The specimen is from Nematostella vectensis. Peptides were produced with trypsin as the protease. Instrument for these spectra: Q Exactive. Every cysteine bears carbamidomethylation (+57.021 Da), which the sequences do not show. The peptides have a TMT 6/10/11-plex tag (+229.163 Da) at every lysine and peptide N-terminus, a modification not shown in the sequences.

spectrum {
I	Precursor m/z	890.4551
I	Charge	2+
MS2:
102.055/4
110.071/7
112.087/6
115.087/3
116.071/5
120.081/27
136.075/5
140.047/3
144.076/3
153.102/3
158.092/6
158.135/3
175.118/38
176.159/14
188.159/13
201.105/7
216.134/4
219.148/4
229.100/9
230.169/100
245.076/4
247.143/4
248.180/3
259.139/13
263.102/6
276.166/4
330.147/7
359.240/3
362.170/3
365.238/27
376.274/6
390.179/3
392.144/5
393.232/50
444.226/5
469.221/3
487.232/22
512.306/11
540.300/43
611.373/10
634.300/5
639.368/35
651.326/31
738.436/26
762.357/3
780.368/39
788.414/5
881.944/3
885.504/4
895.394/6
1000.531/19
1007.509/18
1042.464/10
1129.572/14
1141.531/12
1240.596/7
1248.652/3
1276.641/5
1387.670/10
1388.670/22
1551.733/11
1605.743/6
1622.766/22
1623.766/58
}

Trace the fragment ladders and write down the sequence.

The precursor appears at m/z 890.4551 with charge 2+; its neutral mass is 1778.896 Da.

y series | from C-terminus | start H2O + H+ (19.018):
y1 175.118: +156.100 = R
y2 276.166: +101.048 = T
y? 651.326: +375.160 = a gap, not read here
y? 780.368: +129.042 = E
y? 895.394: +115.026 = D
y? 1042.464: +147.070 = F
y? 1141.531: +99.067 = V
y? 1240.596: +99.065 = V
y? 1387.670: +147.074 = F
From the last y ion to the whole peptide (MH+): 392.23 = Y with the terminal +229.16

b ions in order from the N-terminus, measured from a proton (1.007):
b1 393.232: +392.225 = Y with the terminal +229.16
b2 540.300: +147.068 = F
b3 639.368: +99.068 = V
b4 738.436: +99.068 = V
b5 885.504: +147.068 = F
b6 1000.531: +115.027 = D
b7 1129.572: +129.041 = E
b8 1276.641: +147.069 = F

Between the cleavages of b 1276.641 and y 276.166, by the precursor mass: 228.10 = a gap that could be D + L/I, or E + V, or M + P, or N + N

Together the steps give YFVVFDEF<gap 228.10>TR, with each open stretch written as its mass.

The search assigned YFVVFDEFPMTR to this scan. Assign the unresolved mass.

228.10: PM, 228.093 by calculation
The whole peptide comes to 1778.890 Da, against 1778.896 measured.

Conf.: 99%
Annotated peaks: 175.12 [y1], 276.17 [y2], 651.33 [y5], 780.37 [y6], 895.39 [y7], 1042.46 [y8], 1141.53 [y9], 1240.60 [y10], 1387.67 [y11], 393.23 [b1], 540.30 [b2], 639.37 [b3], 738.44 [b4], 885.50 [b5], 1000.53 [b6], 1129.57 [b7], 1276.64 [b8], 158.09 [y1-NH3], 259.14 [y2-NH3], 390.18 [y3-NH3], 487.23 [y4-NH3], 634.30 [y5-NH3], 762.36 [y6-H2O], 365.24 [a1], 512.31 [a2], 611.37 [a3], 1248.65 [a8], 881.94 [precursor-NH3++], 201.11 [internal PM-CO], 219.15 [internal FV-CO], 229.10 [internal PM], 245.08 [internal DE], 247.14 [internal FV], 263.10 [internal FD], 330.15 [internal PMT], 362.17 [internal VFD], 392.14 [internal FDE], 102.06 [immonium E], 112.09 [immonium R-NH3], 120.08 [immonium F], 136.08 [immonium Y], 230.17 [cleaved tag]